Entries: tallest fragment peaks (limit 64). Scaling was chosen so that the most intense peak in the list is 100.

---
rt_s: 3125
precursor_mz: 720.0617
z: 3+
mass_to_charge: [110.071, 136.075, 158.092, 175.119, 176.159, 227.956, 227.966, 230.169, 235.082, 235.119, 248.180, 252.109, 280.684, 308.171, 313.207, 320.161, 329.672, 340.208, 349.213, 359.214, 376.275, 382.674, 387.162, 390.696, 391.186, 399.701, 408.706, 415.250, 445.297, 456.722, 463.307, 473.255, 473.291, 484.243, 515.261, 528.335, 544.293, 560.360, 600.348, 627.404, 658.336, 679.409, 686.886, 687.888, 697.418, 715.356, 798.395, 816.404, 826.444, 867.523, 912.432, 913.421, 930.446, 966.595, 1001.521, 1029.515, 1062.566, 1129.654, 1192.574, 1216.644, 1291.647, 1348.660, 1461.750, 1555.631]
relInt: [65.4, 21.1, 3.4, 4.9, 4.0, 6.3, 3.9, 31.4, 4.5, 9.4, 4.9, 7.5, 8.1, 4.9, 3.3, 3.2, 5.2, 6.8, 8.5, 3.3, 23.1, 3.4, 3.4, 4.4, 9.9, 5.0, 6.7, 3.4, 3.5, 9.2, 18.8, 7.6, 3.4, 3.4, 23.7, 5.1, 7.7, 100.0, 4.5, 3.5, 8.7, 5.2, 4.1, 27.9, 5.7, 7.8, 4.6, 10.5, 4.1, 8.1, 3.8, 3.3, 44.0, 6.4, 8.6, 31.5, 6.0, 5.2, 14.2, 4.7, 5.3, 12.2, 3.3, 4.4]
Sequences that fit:
* (tmt)-ENANGTNVYVGIHPSK(tmt) (confident, 99%)
Modified residues: a TMT 6/10/11-plex tag on the N-terminus and a TMT 6/10/11-plex tag on K16; Precursor error: +2.2 ppm; Explained intensity: 74%; Backbone bonds with an ion: 15 of 15
Annotated peaks: 560.360 [y3], 110.071 [imm. H], 930.446 [b7], 1029.515 [b8], 230.169 [intact tag], 376.275 [y1], 136.075 [imm. Y], 463.307 [y2], 1192.574 [b9], 1348.660 [b11], 816.404 [b6], 235.119 [internal HP], 658.336 [b4], 1001.521 [a8], 349.213 [y4^2], 867.523 [y6], 280.684 [y3^2], 715.356 [b5], 544.293 [b3], 473.255 [b2], 340.208 [y4-H2O^2], 966.595 [y7], 697.418 [y4], 1291.647 [b10], 679.409 [y4-H2O], 1129.654 [y8], 308.171 [internal GIH], 798.395 [b6-H2O], 912.432 [b7-H2O], 445.297 [y2-H2O], 387.162 [internal NGTN], 1461.750 [b12], 913.421 [b7-NH3], 359.214 [b1], 320.161 [internal YVG]

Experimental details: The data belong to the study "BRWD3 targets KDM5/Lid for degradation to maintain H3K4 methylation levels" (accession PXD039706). Sample organism: Drosophila melanogaster. Conditions of this sample: material: embryos; time: 18-24 h after egg laying; extract: anti-HA immunoprecipitation; mixed conditions: BRWD3-HA IP and Oregon-R control IP, 3 replicates each. Enzyme used for proteolysis: trypsin. Acquisition details: instrument Orbitrap Fusion, fragmentation HCD.